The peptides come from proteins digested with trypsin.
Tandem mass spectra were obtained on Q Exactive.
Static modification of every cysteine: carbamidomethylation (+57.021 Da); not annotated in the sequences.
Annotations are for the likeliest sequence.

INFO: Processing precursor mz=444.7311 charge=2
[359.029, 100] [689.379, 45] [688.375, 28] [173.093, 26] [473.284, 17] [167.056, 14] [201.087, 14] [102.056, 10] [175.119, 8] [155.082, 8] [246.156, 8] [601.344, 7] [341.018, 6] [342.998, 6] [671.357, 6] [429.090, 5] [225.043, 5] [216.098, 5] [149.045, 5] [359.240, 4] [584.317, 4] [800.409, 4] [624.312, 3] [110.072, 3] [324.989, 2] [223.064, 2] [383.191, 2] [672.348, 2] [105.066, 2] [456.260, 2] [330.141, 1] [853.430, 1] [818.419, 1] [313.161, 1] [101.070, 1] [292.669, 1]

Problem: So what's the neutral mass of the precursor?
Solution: With 1.00728 as the proton mass, (m/z − 1.00728) × 2 = 887.448 Da.

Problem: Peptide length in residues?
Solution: Its length is 8 residues.

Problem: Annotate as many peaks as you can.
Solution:
688.375	y6
173.093	a2
473.284	y4
201.087	b2
102.056	imm E
175.119	y1
246.156	y2
601.344	y5
359.240	y3
584.317	y5-NH3
456.260	y4-NH3
330.141	SQN internal
101.070	imm Q

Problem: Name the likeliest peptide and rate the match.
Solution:
1) AESQNLAR - 0.99